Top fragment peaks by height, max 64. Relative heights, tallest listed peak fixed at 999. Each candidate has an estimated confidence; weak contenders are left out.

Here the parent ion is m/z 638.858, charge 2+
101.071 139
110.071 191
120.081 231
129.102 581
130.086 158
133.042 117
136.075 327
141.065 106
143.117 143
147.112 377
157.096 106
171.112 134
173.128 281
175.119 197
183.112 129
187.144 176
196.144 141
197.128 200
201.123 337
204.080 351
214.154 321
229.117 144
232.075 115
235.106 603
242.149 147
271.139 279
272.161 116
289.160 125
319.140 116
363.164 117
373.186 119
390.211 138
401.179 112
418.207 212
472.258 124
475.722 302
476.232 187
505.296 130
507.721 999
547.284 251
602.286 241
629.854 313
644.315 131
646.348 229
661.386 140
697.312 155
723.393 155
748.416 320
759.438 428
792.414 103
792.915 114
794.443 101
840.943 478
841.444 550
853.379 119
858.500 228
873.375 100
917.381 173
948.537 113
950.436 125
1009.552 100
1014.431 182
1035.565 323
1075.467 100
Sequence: QISSLSGVASSIK
Assignment confidence: fairly confident, 90%
Mods: none; Chemical formula: C54H97N15O20; Bond coverage: 6 of 12; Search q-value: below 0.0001; Source protein: Apolipoprotein D (100118091, A0A7M7GC72); Position in protein: 77-89; Neutral mass: 1275.701 Da; Residues the ladder does not order: Q1-I2, S4-L5, G7-V8, A9-I12
Matched peaks: 147.112 -> y1, 505.296 -> y5, 661.386 -> y7, 748.416 -> y8, 948.537 -> y10, 1035.565 -> y11, 242.149 -> b2, 129.102 -> y1-H2O, 130.086 -> y1-NH3, 101.071 -> a1, 214.154 -> a2, 629.854 -> precursor-H2O++
Apparently also in the isolation window: VGNFVLVANNTK (2+), giving 157.096 -> b2, 271.139 -> b3, 418.207 -> b4, 547.284 -> y5, 646.348 -> y6, 759.438 -> y7, 858.500 -> y8

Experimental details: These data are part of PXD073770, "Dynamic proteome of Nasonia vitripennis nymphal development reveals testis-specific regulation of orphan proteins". Sample: Nasonia vitripennis. Proteins were digested with trypsin. Recorded on Q Exactive HF.